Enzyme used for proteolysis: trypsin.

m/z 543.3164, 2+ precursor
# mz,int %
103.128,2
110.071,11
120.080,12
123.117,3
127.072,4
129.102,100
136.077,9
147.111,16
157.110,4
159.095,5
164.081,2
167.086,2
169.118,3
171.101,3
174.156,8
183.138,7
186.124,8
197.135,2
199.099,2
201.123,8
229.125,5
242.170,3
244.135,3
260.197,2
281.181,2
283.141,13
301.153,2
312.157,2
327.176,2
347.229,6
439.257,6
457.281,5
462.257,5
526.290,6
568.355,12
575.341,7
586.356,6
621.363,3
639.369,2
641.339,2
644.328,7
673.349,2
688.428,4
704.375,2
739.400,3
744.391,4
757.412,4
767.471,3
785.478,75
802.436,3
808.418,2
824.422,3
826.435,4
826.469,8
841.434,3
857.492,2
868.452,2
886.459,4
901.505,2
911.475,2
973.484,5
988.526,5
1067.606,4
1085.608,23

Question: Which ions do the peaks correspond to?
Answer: 147.111 -> y1, 260.197 -> y2, 347.229 -> y3, 462.257 -> y4, 575.341 -> y5, 688.428 -> y6, 785.478 -> y7, 301.153 -> b3, 739.400 -> b7, 826.435 -> b8, 129.102 -> y1-H2O, 767.471 -> y7-H2O, 283.141 -> b3-H2O, 808.418 -> b8-H2O, 439.257 -> internal-PILD, 526.290 -> internal-PILDS, 639.369 -> internal-PILDSI

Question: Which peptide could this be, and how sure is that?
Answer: N(+0.98)GKPILDSIK
Estimated confidence: almost certain

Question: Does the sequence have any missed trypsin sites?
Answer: No, none.

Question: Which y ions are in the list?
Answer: y1, y2, y3, y4, y5, y6 and y7.

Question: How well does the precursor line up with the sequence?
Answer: The calculated m/z comes out at 543.3137, for an error of +5.0 ppm.

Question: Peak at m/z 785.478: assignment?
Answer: Ion: y7. m/z: 785.478. Corresponds to the last 7 residues (PILDSIK), charge 1+.